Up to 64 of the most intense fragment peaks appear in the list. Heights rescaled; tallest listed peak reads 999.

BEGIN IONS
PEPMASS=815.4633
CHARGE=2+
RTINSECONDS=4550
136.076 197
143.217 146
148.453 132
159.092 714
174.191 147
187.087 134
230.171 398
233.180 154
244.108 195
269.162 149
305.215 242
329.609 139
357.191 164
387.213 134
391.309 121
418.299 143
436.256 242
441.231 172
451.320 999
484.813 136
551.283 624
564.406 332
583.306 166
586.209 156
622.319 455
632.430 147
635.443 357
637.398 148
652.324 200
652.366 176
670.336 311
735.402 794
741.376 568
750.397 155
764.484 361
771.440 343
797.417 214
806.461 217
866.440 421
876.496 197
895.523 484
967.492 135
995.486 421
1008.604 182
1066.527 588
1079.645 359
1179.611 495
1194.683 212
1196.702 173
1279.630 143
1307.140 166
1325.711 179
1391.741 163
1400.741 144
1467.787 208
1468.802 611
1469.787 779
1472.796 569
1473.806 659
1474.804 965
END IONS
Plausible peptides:
- (+304.21)-MDAIMEAIK(+304.21) 99%
Mods: a TMTpro tag on the N-terminus and a TMTpro tag on K9 | Formula: C59[13C]14H126N12[15N]4O20S2 | Calculated monoisotopic mass: 1628.9127 Da | Explained intensity: 42% | Cleavages seen: 8 of 8 | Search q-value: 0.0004 | Taxon: Mus musculus | Observed mass: 1628.912 Da | Peptide ends: one end was not made by the enzyme
Identified fragments: intact tag = 305.22 | b1 = 436.26 | y1 = 451.32 | b2 = 551.28 | y2 = 564.41 | b3 = 622.32 | y3 = 635.44 | b4 = 735.40 | y4 = 764.48 | parent-H2O(2+) = 806.46 | b5 = 866.44 | y5 = 895.52 | a6 = 967.49 | b6 = 995.49 | y6 = 1008.60 | b7 = 1066.53 | y7 = 1079.65 | b8 = 1179.61 | y8 = 1194.68

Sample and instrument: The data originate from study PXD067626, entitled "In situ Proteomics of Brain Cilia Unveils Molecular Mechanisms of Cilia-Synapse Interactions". Material from Mus musculus was analysed. Sample conditions: extract: streptavidin-enriched biotinylated proteins; fraction: fraction 8. Protein digestion was performed with trypsin. Ions fragmented via HCD.